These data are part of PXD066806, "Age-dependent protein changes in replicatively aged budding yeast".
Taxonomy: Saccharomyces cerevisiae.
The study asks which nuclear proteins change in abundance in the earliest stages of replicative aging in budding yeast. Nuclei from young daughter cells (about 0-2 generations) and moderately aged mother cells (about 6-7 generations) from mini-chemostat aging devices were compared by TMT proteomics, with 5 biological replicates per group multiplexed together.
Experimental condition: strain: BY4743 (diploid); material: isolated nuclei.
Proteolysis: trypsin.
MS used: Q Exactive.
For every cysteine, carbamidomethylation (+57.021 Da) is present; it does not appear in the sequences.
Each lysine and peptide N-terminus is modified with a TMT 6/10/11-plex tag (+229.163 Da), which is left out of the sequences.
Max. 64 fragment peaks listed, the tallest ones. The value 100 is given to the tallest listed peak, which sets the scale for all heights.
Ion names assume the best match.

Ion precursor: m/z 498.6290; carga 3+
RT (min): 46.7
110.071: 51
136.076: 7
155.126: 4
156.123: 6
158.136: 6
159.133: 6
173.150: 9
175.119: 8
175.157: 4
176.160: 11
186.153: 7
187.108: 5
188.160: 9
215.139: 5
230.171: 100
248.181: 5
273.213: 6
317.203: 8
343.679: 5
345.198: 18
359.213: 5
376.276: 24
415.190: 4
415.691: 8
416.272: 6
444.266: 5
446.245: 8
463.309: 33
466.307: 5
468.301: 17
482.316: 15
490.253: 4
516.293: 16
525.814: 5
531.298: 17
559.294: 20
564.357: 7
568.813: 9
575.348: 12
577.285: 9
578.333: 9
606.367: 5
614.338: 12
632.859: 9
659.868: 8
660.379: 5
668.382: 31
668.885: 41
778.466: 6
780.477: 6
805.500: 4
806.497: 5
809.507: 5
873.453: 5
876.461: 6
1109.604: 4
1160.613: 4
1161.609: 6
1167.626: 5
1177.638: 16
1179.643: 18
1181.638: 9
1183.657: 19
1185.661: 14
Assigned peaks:
| m/z | ion |
|---|---|
| 376.276 | y1 |
| 463.309 | y2 |
| 578.333 | y3 |
| 468.301 | y4^2 |
| 525.814 | y5^2 |
| 575.348 | y6^2 |
| 345.198 | b1 |
| 444.266 | b2 |
| 559.294 | b3 |
| 516.293 | b5^2 |
| 317.203 | a1 |
| 416.272 | a2 |
| 531.298 | a3 |
| 230.171 | whole tag |
Proposed peptide: DVDKDSK
Certainty: 0.99
Close rivals: none found
Modified residues: only the fixed ones
Formula: C56[13C]12H115N12[15N]3O21
Precursor error: -3.6 ppm
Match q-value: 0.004
Measured neutral mass: 1492.865 Da
Order taken from the database: none